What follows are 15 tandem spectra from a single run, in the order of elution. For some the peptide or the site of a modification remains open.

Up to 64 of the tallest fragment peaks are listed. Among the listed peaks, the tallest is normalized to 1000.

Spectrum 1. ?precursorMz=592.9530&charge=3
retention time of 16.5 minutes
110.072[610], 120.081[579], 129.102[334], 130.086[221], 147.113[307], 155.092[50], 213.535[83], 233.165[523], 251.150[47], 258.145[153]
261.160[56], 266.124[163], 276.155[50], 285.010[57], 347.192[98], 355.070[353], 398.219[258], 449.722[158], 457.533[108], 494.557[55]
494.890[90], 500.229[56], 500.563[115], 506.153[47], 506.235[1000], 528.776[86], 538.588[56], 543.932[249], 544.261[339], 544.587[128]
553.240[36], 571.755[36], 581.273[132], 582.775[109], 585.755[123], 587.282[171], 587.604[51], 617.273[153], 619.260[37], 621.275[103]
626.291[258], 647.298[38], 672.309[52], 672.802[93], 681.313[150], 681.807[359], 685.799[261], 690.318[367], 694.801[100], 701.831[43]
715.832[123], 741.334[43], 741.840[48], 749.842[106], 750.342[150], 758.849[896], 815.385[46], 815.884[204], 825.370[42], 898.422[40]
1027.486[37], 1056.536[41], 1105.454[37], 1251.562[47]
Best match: FLHQSHEEREHAEK
Conf.: high
Other contenders: none
Precursor neutral mass: 1775.837 Da
Fragment assignments:
m/z 110.072: imm H
m/z 120.081: imm F
m/z 129.102: y1-18
m/z 130.086: y1-17
m/z 147.113: y1
m/z 233.165: a2
m/z 251.150: internal LH
m/z 258.145: y2-18
m/z 261.160: b2
m/z 266.124: internal HQ
m/z 276.155: y2
m/z 347.192: y3
m/z 398.219: b3
m/z 449.722: y7(2+)
m/z 506.235: y12(3+)
m/z 543.932: y13(3+)
m/z 582.775: b9(2+)
m/z 587.282: parent-17(3+)
m/z 617.273: y10-18(2+)
m/z 626.291: y10(2+)
m/z 647.298: b10(2+)
m/z 681.313: y11-18(2+)
m/z 681.807: y11-17(2+)
m/z 690.318: y11(2+)
m/z 715.832: b11(2+)
m/z 749.842: y12-18(2+)
m/z 750.342: y12-17(2+)
m/z 758.849: y12(2+)
m/z 815.385: y13(2+)
m/z 815.884: b13(2+)
m/z 898.422: y7
m/z 1027.486: y8
m/z 1251.562: y10

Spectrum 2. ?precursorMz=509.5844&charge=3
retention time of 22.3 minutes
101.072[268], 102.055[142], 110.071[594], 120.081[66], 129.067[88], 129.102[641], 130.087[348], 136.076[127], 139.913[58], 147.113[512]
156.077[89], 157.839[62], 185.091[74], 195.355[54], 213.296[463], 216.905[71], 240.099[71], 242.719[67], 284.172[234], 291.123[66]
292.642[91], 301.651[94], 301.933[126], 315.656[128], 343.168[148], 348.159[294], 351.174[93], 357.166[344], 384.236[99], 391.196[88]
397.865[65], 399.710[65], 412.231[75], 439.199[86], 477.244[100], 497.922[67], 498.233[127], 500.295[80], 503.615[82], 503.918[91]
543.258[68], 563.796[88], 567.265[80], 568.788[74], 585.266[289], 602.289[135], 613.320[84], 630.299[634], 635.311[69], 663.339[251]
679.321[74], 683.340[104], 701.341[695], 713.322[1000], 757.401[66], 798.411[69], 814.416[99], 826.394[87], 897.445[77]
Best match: PREDSQLASMQHK
Conf.: high
Other contenders: none
Precursor neutral mass: 1525.731 Da
Fragment assignments:
m/z 101.072: imm Q
m/z 102.055: imm E
m/z 110.071: imm H
m/z 129.102: y1-18
m/z 130.087: y1-17
m/z 147.113: y1
m/z 284.172: y2
m/z 315.656: y5(2+)
m/z 348.159: b6-18(2+)
m/z 351.174: y6(2+)
m/z 357.166: b6(2+)
m/z 412.231: y3
m/z 498.233: b4
m/z 585.266: b5
m/z 630.299: y5
m/z 683.340: y6-18
m/z 701.341: y6
m/z 713.322: b6
m/z 814.416: y7
m/z 897.445: b8

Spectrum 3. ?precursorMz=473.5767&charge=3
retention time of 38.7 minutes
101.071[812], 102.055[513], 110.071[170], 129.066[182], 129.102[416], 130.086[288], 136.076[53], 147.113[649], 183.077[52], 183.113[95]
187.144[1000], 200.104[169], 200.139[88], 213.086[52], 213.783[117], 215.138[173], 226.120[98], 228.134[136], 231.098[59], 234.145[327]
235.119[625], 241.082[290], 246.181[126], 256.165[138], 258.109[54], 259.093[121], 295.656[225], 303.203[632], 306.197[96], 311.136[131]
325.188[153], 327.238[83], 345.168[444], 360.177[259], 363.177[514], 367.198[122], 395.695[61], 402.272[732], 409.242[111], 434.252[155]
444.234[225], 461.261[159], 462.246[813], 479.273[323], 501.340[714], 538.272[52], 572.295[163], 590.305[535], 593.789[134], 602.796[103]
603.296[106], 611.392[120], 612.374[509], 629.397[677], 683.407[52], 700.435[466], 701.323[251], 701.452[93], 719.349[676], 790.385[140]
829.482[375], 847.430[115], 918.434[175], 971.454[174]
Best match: TIEEVVGRAN(deam)DSK
Conf.: medium
Other contenders: none
Precursor neutral mass: 1417.708 Da
Fragment assignments:
m/z 102.055: imm E
m/z 129.102: y1-18
m/z 130.086: y1-17
m/z 147.113: y1
m/z 187.144: a2
m/z 215.138: b2
m/z 234.145: y2
m/z 538.272: y10(2+)
m/z 572.295: b5
m/z 593.789: y11-18(2+)
m/z 602.796: y11(2+)
m/z 603.296: y11(2+) M+1
m/z 847.430: y8

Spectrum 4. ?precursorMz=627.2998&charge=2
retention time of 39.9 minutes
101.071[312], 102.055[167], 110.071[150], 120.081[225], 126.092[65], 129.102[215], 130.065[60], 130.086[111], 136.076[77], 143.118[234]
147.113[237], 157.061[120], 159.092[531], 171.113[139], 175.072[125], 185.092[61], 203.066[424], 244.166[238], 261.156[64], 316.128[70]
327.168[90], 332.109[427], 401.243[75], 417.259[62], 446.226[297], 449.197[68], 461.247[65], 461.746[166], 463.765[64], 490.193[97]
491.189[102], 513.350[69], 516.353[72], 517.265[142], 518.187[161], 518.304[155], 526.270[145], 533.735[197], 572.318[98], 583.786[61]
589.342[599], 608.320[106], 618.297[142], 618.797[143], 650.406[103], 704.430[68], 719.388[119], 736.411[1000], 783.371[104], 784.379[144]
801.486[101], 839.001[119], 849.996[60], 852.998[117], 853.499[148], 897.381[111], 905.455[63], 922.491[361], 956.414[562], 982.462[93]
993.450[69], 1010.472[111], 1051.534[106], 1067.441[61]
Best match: SDEWFATRNK
Conf.: high
Other contenders: none
Precursor neutral mass: 1252.585 Da
Fragment assignments:
m/z 102.055: imm E
m/z 120.081: imm F
m/z 129.102: y1-18
m/z 130.086: y1-17
m/z 147.113: y1
m/z 159.092: imm W
m/z 175.072: a2
m/z 203.066: b2
m/z 261.156: y2
m/z 316.128: internal EW
m/z 332.109: b3
m/z 417.259: y3
m/z 461.746: y7(2+)
m/z 490.193: a4
m/z 517.265: y8-18(2+)
m/z 518.187: b4
m/z 518.304: y4
m/z 526.270: y8(2+)
m/z 572.318: y5-17
m/z 583.786: y9(2+)
m/z 589.342: y5
m/z 618.297: parent-18(2+)
m/z 618.797: parent-18(2+) M+1
m/z 719.388: y6-17
m/z 736.411: y6
m/z 922.491: y7
m/z 993.450: b8
m/z 1051.534: y8

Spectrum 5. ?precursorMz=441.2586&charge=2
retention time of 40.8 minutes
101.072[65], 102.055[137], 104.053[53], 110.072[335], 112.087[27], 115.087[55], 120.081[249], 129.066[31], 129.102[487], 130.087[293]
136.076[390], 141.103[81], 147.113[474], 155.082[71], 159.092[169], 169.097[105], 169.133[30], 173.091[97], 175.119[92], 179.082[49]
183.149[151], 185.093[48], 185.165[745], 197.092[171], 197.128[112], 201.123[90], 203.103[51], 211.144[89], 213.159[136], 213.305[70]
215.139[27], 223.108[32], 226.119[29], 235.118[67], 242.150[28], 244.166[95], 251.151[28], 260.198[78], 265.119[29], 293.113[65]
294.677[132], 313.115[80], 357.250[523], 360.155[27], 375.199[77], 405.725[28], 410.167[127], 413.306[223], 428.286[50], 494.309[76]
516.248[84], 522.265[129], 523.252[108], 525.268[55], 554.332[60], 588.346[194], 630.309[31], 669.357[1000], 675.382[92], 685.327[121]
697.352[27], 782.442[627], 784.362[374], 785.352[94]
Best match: VLDS(-h2o)GAPIK
Conf.: low
Other contenders: VLD(-h2o)SGAPIK (very low)
Precursor neutral mass: 880.503 Da
Fragment assignments (first sequence):
m/z 101.072: internal GA-28
m/z 129.066: internal GA
m/z 129.102: y1-18
m/z 130.087: y1-17
m/z 141.103: internal AP-28
m/z 147.113: y1
m/z 169.097: internal AP
m/z 183.149: internal PI-28
m/z 185.165: a2
m/z 211.144: internal PI
m/z 213.159: b2
m/z 226.119: internal GAP
m/z 260.198: y2
m/z 313.115: internal DS(-h2o)GA
m/z 357.250: y3
m/z 428.286: y4
m/z 525.268: b6
m/z 554.332: y6
m/z 669.357: y7
m/z 782.442: y8

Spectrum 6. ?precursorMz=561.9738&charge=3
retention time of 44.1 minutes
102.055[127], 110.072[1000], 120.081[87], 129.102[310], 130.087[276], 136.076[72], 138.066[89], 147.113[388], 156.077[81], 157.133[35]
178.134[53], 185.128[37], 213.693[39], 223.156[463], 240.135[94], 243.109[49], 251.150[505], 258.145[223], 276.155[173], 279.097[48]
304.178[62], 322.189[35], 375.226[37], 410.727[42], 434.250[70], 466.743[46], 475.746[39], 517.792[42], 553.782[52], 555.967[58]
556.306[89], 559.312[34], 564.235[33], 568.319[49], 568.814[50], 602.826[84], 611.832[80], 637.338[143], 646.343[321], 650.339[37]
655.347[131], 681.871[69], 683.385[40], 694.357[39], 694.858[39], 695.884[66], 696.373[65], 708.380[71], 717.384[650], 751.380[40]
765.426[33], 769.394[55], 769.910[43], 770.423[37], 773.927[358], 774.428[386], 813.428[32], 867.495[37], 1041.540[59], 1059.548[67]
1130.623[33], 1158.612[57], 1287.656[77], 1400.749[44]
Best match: HLALNRDLTTSSVEK
Conf.: high
Other contenders: none
Precursor neutral mass: 1682.900 Da
Fragment assignments:
m/z 102.055: imm E
m/z 110.072: imm H
m/z 129.102: y1-18
m/z 130.087: y1-17
m/z 147.113: y1
m/z 157.133: internal LA-28
m/z 185.128: internal LA
m/z 223.156: a2
m/z 251.150: b2
m/z 258.145: y2-18
m/z 276.155: y2
m/z 304.178: b3-18
m/z 322.189: b3
m/z 375.226: y3
m/z 410.727: b7(2+)
m/z 517.792: b9(2+)
m/z 555.967: parent-18(3+)
m/z 556.306: parent-17(3+)
m/z 559.312: b10-18(2+)
m/z 568.319: b10(2+)
m/z 602.826: b11-18(2+)
m/z 611.832: b11(2+)
m/z 646.343: b12-18(2+)
m/z 650.339: y6
m/z 655.347: b12(2+)
m/z 681.871: y12(2+)
m/z 695.884: b13-18(2+)
m/z 696.373: b13-17(2+)
m/z 708.380: y13-18(2+)
m/z 717.384: y13(2+)
m/z 751.380: y7
m/z 769.394: b14(2+)
m/z 773.927: y14(2+)
m/z 774.428: y14(2+) M+1

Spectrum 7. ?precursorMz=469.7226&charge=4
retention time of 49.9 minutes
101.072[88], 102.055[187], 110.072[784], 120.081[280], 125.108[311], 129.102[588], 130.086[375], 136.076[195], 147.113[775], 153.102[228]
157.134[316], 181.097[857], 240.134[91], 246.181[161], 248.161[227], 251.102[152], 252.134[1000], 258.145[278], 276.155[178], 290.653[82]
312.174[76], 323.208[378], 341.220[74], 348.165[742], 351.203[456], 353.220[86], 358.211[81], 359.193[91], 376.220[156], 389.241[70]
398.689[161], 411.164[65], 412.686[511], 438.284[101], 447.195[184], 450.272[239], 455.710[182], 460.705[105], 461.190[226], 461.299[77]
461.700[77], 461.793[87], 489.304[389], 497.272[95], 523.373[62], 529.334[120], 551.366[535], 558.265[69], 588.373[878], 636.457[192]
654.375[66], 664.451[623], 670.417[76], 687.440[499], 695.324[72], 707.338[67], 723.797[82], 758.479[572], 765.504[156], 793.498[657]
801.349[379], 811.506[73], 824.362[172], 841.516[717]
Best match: ALDYCHSMGIMHRDVK
Conf.: low
Other contenders: none
Precursor neutral mass: 1874.861 Da
Fragment assignments:
m/z 110.072: imm H
m/z 129.102: y1-18
m/z 130.086: y1-17
m/z 136.076: imm Y
m/z 147.113: y1
m/z 157.134: a2
m/z 246.181: y2
m/z 461.190: b8(2+)
m/z 654.375: y5
m/z 707.338: y12(2+)

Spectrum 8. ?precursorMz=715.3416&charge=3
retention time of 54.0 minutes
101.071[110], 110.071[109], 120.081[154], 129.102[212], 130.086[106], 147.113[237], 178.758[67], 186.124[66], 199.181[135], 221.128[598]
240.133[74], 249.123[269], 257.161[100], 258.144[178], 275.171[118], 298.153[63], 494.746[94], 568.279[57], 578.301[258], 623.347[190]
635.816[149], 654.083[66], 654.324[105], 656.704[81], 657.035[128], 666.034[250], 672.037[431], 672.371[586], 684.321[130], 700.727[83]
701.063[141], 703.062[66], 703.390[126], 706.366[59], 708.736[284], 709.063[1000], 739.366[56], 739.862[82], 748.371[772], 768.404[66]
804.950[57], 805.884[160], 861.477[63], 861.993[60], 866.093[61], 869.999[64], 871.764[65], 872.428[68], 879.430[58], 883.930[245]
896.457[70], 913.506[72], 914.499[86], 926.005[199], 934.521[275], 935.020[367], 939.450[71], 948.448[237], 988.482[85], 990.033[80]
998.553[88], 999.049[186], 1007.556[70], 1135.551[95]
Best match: TFEGVDPQN(deam)TSMRDVYRK
Conf.: fairly high
Other contenders: none
Precursor neutral mass: 2143.003 Da
Fragment assignments:
m/z 101.071: imm Q
m/z 120.081: imm F
m/z 129.102: y1-18
m/z 130.086: y1-17
m/z 147.113: y1
m/z 221.128: a2
m/z 249.123: b2
m/z 578.301: y9(2+)
m/z 635.816: y10(2+)
m/z 739.366: y12-18(2+)
m/z 739.862: y12-17(2+)
m/z 748.371: y12(2+)
m/z 805.884: y13(2+)
m/z 883.930: y15(2+)
m/z 939.450: y16-18(2+)
m/z 948.448: y16(2+)

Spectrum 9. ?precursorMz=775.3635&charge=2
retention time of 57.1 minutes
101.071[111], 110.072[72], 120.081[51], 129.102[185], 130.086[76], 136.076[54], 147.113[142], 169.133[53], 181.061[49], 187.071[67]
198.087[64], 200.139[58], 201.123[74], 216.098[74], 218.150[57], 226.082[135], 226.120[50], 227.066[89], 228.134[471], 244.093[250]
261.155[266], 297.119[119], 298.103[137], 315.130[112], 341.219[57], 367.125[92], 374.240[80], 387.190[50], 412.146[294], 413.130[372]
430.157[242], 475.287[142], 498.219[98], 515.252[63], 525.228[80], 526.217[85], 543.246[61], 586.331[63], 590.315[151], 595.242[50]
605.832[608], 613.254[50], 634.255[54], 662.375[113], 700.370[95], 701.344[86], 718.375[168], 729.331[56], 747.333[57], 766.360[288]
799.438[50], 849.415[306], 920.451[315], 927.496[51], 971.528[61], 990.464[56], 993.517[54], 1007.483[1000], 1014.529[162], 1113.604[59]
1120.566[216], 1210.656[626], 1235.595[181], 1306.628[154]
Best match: QN(deam)ADISAMQDTINK
Conf.: high
Other contenders: none
Precursor neutral mass: 1548.712 Da
Fragment assignments:
m/z 101.071: a1
m/z 129.102: y1-18
m/z 130.086: y1-17
m/z 147.113: y1
m/z 187.071: internal N(deam)A
m/z 200.139: internal IN-28
m/z 201.123: internal IS
m/z 216.098: a2
m/z 226.082: b2-18
m/z 227.066: b2-17
m/z 228.134: internal IN
m/z 244.093: b2
m/z 261.155: y2
m/z 297.119: b3-18
m/z 298.103: b3-17
m/z 315.130: b3
m/z 374.240: y3
m/z 387.190: internal ADIS
m/z 412.146: b4-18
m/z 413.130: b4-17
m/z 430.157: b4
m/z 475.287: y4
m/z 525.228: b5-18
m/z 526.217: b5-17
m/z 543.246: b5
m/z 590.315: y5
m/z 701.344: y6-17
m/z 718.375: y6
m/z 766.360: parent-18(2+)
m/z 849.415: y7
m/z 920.451: y8
m/z 990.464: y9-17
m/z 1007.483: y9
m/z 1120.566: y10
m/z 1235.595: y11
m/z 1306.628: y12

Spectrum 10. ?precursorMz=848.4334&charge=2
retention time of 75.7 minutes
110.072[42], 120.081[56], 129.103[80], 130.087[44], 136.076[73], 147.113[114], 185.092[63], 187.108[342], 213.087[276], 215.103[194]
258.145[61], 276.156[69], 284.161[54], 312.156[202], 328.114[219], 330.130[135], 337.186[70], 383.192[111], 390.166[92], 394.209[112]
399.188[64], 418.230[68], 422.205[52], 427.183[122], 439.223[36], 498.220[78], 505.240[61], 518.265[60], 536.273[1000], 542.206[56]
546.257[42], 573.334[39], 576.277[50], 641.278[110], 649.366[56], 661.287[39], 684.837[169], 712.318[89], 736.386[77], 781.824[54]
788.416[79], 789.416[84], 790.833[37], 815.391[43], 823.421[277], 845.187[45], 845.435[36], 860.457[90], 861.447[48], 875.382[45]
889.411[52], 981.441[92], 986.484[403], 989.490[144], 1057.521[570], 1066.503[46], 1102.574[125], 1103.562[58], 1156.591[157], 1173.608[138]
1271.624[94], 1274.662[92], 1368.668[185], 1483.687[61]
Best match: GPD(-h2o)GLTALEATDNQAIK
Conf.: medium
Other contenders: none
Precursor neutral mass: 1694.852 Da
Fragment assignments:
m/z 129.103: y1-18
m/z 130.087: y1-17
m/z 147.113: y1
m/z 394.209: a5
m/z 422.205: b5
m/z 505.240: b6-18
m/z 573.334: y5
m/z 576.277: b7-18
m/z 789.416: y7
m/z 860.457: y8
m/z 989.490: y9
m/z 1102.574: y10
m/z 1156.591: y11-17
m/z 1173.608: y11
m/z 1274.662: y12

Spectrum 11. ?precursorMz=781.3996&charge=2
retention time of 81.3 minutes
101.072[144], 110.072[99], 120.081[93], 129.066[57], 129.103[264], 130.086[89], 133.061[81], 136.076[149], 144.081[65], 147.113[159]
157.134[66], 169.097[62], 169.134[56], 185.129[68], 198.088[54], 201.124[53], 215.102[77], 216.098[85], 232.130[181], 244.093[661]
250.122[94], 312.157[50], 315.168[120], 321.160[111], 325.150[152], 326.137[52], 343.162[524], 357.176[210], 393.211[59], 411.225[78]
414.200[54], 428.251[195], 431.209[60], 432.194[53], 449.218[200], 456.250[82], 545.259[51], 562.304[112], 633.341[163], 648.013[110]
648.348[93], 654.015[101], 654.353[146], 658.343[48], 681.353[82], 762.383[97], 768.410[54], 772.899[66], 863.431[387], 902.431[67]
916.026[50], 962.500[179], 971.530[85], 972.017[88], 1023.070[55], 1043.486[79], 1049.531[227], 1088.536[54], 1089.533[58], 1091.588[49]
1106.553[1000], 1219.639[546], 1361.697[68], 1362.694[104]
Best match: VN(deam)QIGSVTEAIQACK
Conf.: high
Other contenders: none
Precursor neutral mass: 1560.785 Da
Fragment assignments:
m/z 101.072: imm Q
m/z 129.103: y1-18
m/z 130.086: y1-17
m/z 147.113: y1
m/z 157.134: internal AI-28
m/z 185.129: internal AI
m/z 201.124: internal VT
m/z 215.102: b2
m/z 216.098: internal N(deam)Q-28
m/z 244.093: internal N(deam)Q
m/z 250.122: y2
m/z 315.168: a3
m/z 321.160: y3
m/z 325.150: b3-18
m/z 326.137: b3-17
m/z 343.162: b3
m/z 357.176: internal N(deam)QI
m/z 414.200: internal N(deam)QIG
m/z 428.251: a4
m/z 431.209: y4-18
m/z 432.194: y4-17
m/z 449.218: y4
m/z 456.250: b4
m/z 562.304: y5
m/z 633.341: y6
m/z 681.353: b7-18
m/z 762.383: y7
m/z 863.431: y8
m/z 962.500: y9
m/z 1049.531: y10
m/z 1088.536: y11-18
m/z 1089.533: y11-17
m/z 1106.553: y11
m/z 1219.639: y12

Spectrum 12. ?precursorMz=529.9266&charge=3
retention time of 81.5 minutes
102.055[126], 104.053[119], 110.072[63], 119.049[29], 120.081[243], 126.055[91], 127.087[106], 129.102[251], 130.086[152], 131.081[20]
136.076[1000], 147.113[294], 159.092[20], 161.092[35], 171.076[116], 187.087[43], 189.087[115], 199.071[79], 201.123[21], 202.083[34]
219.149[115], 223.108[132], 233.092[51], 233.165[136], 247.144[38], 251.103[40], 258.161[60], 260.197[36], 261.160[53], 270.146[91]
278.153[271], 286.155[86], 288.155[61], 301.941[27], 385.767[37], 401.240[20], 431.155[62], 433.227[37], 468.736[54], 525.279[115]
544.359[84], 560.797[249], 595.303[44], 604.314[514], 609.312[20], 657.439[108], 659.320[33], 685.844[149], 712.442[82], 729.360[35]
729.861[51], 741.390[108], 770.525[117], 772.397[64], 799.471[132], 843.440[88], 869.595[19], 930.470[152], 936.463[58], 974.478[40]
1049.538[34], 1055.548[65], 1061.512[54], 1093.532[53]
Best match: ESYSALMRELEMK picked at isotope +1
Conf.: high
Other contenders: none
Precursor neutral mass: 1586.758 Da (M+1 peak)
Fragment assignments:
m/z 102.055: a1
m/z 104.053: imm M
m/z 129.102: y1-18
m/z 130.086: y1-17
m/z 136.076: imm Y
m/z 147.113: y1
m/z 189.087: a2
m/z 199.071: b2-18
m/z 223.108: internal SY-28
m/z 233.092: internal SY-18
m/z 251.103: internal SY
m/z 278.153: y2
m/z 468.736: y7(2+)
m/z 525.279: y8(2+)
m/z 560.797: y9(2+)
m/z 595.303: y10-18(2+)
m/z 604.314: y10(2+)
m/z 685.844: y11(2+)
m/z 729.360: y12(2+)
m/z 729.861: y12(2+) M+1
m/z 936.463: y7

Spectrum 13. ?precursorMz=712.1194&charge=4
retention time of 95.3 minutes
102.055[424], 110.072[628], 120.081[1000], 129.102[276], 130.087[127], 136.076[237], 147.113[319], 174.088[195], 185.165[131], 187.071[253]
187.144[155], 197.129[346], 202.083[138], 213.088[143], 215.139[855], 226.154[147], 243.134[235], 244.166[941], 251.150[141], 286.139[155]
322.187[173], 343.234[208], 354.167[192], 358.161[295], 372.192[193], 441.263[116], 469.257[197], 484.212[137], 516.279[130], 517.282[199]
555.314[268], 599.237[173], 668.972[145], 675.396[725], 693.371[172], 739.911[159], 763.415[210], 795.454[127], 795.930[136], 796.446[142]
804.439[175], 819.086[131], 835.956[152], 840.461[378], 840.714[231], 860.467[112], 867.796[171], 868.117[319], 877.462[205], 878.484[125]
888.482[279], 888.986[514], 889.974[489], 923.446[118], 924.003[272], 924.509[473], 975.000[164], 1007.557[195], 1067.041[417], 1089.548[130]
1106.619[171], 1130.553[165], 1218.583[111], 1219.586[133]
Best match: ELFALHPSPDEEEPIERLSVPDVPK picked at isotope +2
Conf.: fairly high
Other contenders: none
Precursor neutral mass: 2844.448 Da (M+2 peak)
Fragment assignments:
m/z 102.055: a1
m/z 110.072: imm H
m/z 120.081: imm F
m/z 129.102: y1-18
m/z 130.087: y1-17
m/z 147.113: y1
m/z 197.129: internal VP
m/z 213.088: internal PD
m/z 215.139: a2
m/z 226.154: y2-18
m/z 243.134: b2
m/z 244.166: y2
m/z 251.150: internal LH
m/z 322.187: internal ALH
m/z 343.234: y3
m/z 372.192: b3-18
m/z 469.257: internal FALH
m/z 555.314: y5
m/z 675.396: y12(2+)
m/z 693.371: b6-18
m/z 739.911: y13(2+)
m/z 795.930: y14-17(2+)
m/z 804.439: y14(2+)
m/z 877.462: b8-18
m/z 975.000: y17(2+)
m/z 1067.041: y19(2+)
m/z 1089.548: b10-18
m/z 1218.583: b11-18
m/z 1219.586: b11-18 M+1

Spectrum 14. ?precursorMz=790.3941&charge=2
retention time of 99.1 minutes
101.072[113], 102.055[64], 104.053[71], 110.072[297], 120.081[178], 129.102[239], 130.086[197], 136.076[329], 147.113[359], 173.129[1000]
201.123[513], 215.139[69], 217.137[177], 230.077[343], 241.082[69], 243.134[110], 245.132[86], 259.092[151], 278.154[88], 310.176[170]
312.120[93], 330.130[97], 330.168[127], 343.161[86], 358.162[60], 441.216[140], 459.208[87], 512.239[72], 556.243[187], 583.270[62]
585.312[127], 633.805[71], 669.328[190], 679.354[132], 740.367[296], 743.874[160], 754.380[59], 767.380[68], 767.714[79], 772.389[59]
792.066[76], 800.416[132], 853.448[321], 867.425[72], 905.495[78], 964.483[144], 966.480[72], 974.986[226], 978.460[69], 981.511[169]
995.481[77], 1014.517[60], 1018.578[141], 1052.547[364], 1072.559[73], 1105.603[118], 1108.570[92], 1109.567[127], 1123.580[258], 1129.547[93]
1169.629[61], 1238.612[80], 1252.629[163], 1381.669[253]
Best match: none found
Precursor neutral mass: 1578.774 Da

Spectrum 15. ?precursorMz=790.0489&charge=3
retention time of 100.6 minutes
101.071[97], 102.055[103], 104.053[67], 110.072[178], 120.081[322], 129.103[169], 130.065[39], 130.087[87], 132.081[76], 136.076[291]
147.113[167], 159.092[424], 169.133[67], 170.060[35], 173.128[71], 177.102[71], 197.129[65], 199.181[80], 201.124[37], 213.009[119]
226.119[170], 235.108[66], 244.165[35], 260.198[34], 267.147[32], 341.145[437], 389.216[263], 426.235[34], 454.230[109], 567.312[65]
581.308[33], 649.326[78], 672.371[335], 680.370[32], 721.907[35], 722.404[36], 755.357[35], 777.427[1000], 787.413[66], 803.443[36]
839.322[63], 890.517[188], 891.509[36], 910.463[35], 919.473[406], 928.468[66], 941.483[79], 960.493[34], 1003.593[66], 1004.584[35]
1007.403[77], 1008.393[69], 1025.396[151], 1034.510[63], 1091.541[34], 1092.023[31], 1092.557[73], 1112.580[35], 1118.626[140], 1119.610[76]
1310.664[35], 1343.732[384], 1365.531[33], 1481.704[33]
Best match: unidentified
Precursor neutral mass: 2367.125 Da

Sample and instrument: Organism: Mus musculus. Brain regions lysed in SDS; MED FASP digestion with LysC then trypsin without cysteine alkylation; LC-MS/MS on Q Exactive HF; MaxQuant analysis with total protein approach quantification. Recorded for this sample: strain: C57BL/10J; extract: SDS lysate, MED FASP LysC and trypsin digest. The protease used was trypsin. Acquisition details: instrument Q Exactive HF, fragmentation HCD.